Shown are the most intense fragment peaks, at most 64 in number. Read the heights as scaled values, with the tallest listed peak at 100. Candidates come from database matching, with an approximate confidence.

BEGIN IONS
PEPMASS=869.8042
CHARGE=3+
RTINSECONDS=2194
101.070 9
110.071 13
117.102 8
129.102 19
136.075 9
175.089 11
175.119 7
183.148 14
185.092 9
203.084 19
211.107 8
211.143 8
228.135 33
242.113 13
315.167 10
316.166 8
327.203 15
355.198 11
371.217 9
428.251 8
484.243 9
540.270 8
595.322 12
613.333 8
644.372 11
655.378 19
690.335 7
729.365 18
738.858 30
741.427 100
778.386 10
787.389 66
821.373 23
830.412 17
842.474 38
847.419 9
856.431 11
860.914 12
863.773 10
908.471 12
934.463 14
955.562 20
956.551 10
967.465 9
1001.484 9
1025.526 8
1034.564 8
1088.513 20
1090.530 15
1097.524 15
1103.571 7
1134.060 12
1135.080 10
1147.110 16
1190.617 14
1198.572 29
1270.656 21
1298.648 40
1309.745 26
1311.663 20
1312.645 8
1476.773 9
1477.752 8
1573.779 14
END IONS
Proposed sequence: AMLSEQNRASPLPSGLLTPPQSGKK - high
Mods: none; Calculated mass: 2606.3850 Da; Mass error: +2.2 ppm; Matched intensity: 40%; Bond coverage: 9 of 24
Matched peaks:
101.070  imm Q
129.102  y1-H2O
175.089  a2
203.084  b2
242.113  PSG internal
316.166  b3
355.198  LPSG internal
371.217  y7 2+
595.322  PPQSGK internal
644.372  y6
655.378  y13 2+
741.427  y7
842.474  y8
955.562  y9
1001.484  b9
1088.513  b10
1270.656  a12
1298.648  b12
1309.745  y13

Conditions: Ion dissociation was performed by HCD. These are synthetic peptides, not a digest.